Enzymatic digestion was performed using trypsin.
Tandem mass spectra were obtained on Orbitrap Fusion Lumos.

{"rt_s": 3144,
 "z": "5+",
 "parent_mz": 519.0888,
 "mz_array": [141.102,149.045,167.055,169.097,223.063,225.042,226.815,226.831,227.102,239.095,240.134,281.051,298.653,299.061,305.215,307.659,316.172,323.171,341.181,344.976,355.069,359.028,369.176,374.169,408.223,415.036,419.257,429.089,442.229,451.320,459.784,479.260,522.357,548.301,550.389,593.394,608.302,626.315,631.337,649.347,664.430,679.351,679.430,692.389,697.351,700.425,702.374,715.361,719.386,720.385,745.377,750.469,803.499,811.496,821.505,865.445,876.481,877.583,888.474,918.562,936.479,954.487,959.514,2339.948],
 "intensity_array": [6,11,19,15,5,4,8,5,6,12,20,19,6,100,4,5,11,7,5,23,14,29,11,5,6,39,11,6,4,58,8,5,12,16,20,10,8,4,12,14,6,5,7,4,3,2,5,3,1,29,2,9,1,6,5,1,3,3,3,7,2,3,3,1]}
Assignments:
- 451.320: y1+ +K(tmtpro)
- 550.389: y2+ +V
- 679.430: y3+ +E
- 750.469: y4+ +A
- 821.505: y5+ +A
- 918.562: y6+ +P
- 459.784: y6++
- 419.257: b1+ +(tmtpro)-N
- 548.301: b2+ +E
- 649.347: b3+ +T
- 720.385: b4+ +A
- 888.474: b6+ +PA
- 959.514: b7+ +A
- 803.499: y5-H2O+
- 631.337: b3-H2O+
- 702.374: b4-H2O+
- 692.389: a4+
- 240.134: internal APA
- 341.181: internal TAPA
- 369.176: internal PAAE
- 408.223: internal PAAPA
- 442.229: internal PAATT
- 479.260: internal PAAPAA
- 305.215: intact tag
Putative IDs:
#1 (tmtpro)-NETAPAATTTTAPAAPAAEVK(tmtpro) [0.99]
Modifications: a TMTpro tag on the N-terminus and a TMTpro tag on K21
Formula: C100[13C]14H189N25[15N]4O38
Mass error: -0.9 ppm
Cleavages seen: 12 of 20
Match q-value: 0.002
Observed mass: 2590.408 Da
Termini: one end was not made by the enzyme